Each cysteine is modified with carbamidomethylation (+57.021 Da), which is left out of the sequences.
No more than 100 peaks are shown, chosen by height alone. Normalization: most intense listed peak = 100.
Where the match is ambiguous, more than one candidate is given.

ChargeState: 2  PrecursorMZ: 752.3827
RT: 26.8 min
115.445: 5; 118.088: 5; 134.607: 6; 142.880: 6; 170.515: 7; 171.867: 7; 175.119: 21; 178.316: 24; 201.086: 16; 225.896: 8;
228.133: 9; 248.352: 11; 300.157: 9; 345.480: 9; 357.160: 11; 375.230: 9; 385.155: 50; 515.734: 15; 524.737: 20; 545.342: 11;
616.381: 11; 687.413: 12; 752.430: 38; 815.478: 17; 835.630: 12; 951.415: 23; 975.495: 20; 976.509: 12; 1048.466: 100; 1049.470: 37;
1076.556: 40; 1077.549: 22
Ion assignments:
175.119 y1
201.086 b2
300.157 b3
375.230 y3
545.342 y5
616.381 y6
687.413 y7
815.478 y8
975.495 y9
1076.556 y10
Possible sequences:
- EAVQTCQAAGITVR [confident, 99%]
Mods: only the fixed ones
Molecular formula: C61H106N20O22S
Precursor mass error: -0.2 ppm
Explained intensity: 28%
Bond coverage: 10 of 13
Precursor neutral mass: 1502.751 Da
Order taken from the database: E1-A2, G10-I11, T12-V13

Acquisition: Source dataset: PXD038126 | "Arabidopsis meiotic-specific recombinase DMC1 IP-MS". This one is from Arabidopsis thaliana. Sample conditions: treatment: anti-FLAG immunoprecipitation. Digestion: trypsin. Tandem mass spectra were obtained on Orbitrap Fusion Lumos by means of HCD fragmentation.